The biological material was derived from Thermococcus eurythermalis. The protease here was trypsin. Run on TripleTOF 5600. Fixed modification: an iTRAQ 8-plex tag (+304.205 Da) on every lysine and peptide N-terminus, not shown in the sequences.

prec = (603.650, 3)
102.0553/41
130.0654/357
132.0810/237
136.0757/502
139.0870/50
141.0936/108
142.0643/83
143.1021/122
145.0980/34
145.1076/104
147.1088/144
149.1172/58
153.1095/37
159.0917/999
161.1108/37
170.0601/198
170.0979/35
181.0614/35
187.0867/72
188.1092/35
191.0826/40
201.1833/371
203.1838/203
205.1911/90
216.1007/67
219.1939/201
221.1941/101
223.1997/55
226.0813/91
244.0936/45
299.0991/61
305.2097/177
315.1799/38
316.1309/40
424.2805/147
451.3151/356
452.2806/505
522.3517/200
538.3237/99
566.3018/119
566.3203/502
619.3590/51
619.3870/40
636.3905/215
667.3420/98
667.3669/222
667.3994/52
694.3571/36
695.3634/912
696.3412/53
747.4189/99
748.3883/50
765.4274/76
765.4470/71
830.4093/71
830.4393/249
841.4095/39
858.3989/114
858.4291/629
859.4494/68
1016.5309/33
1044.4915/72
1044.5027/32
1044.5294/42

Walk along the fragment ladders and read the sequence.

For precursor m/z 603.650 and charge 3+: neutral mass 1807.928 Da.

y series read C-terminus first; origin at water plus a proton (19.018):
y1 451.3151: +432.2973 = K(+304.21)
y2 522.3517: +71.0366 = A
y3 636.3905: +114.0388 = N
y4 765.4274: +129.0369 = E
From the final y ion to the full peptide (MH+): 1043.51 = a gap of unknown composition

Start at 1.007 (a proton) and follow the b series from the N-terminus:
b1 452.2806: +451.2733 = F with the terminal +304.21
b2 566.3203: +114.0397 = N
b3 695.3634: +129.0431 = E
b4 858.4291: +163.0657 = Y
b5 1044.5027: +186.0736 = W

Calculated mass 1807.935 Da; matched peptide FNEYWENAK.

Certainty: confident
Peaks accounted for: 102.0553: immonium E; 136.0757: immonium Y; 159.0917: immonium W; 216.1007: internal NE-CO; 226.0813: internal NE-H2O; 244.0936: internal NE; 305.2097: intact tag; 316.1309: internal WE; 424.2805: a1; 451.3151: y1; 452.2806: b1; 522.3517: y2; 538.3237: a2; 566.3203: b2; 636.3905: y3; 667.3669: a3; 695.3634: b3; 747.4189: y4-H2O; 765.4274: y4; 830.4393: a4; 858.4291: b4; 1044.5027: b5